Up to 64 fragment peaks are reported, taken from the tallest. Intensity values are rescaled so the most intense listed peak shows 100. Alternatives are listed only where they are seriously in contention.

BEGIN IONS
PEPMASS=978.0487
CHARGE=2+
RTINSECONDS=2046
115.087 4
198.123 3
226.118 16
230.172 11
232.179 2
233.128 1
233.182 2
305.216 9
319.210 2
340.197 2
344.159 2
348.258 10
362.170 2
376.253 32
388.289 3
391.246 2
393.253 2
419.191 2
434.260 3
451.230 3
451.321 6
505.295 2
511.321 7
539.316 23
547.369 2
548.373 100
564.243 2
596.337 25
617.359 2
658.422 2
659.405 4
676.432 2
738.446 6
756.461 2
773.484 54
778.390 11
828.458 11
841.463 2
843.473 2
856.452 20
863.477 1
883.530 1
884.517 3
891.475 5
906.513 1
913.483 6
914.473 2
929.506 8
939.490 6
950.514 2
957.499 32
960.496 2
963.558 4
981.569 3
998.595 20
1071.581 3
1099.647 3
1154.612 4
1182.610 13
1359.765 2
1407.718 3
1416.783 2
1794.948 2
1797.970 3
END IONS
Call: [+304.2071]-AYGPYTPQPQPK[+304.2071]
Reliability: confident, 99%
Elemental formula: C79[13C]14H141N17[15N]4O24
Monoisotopic mass: 1954.0809 Da
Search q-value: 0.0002
Protein's organism: Homo sapiens
Precursor neutral mass: 1954.083 Da
Peak labels:
mz,ion
198.123,int(PQ-CO)
226.118,int(PQ)
305.216,cleaved tag
344.159,int(PYT-H2O)
348.258,a1
362.170,int(PYT)
376.253,b1
419.191,int(GPYT)
451.230,int(PQPQ)
451.321,y1
511.321,a2
539.316,b2
548.373,y2
596.337,b3
658.422,y3-H2O
659.405,y3-NH3
676.432,y3
756.461,y4-NH3
773.484,y4
828.458,a5
856.452,b5
884.517,y5-NH3
929.506,a6
939.490,b6-H2O
957.499,b6
981.569,y6-NH3
998.595,y6
1099.647,y7
1154.612,a8
1182.610,b8
1359.765,y9
1407.718,b10
1416.783,y10

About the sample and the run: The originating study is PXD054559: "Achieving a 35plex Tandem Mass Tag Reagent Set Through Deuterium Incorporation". Sample: Homo sapiens. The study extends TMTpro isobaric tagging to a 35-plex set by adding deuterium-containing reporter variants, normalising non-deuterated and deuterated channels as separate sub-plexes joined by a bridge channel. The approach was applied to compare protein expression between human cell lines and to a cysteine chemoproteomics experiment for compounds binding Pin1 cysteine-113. Conditions of this sample: material: cells. The protein sample was treated with trypsin for digestion. Fragmentation: HCD.